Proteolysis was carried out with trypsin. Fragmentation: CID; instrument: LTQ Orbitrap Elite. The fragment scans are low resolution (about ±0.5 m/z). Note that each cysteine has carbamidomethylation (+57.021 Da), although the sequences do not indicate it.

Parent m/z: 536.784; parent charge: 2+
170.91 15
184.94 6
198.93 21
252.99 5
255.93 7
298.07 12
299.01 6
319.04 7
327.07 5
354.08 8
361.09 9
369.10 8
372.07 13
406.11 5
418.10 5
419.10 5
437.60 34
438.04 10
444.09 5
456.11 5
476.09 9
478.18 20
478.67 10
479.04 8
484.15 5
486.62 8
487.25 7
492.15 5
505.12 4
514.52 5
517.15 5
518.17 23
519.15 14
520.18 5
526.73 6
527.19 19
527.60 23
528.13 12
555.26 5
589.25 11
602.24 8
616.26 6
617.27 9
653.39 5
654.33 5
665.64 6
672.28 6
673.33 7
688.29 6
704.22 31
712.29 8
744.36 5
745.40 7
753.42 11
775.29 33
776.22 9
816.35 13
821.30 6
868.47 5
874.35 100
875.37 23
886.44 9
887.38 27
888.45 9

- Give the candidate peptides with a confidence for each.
  VVVADLDGER [0.99]

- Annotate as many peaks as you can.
  y8 (874.35), y8^2+ (437.60), y7 (775.29), y6 (704.22), y8 isotope (875.37), parent-18^2+ (527.60), b2 (198.93), b3 (298.07), y5 (589.25), y3 (361.09), y7 isotope (776.22), y4 (476.09), b4 (369.10), b7 (712.29), y9^2+ (487.25), b5 (484.15)

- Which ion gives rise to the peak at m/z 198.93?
  The m/z 198.93 peak is b2, meaning the first 2 residues (VV), charge 1+.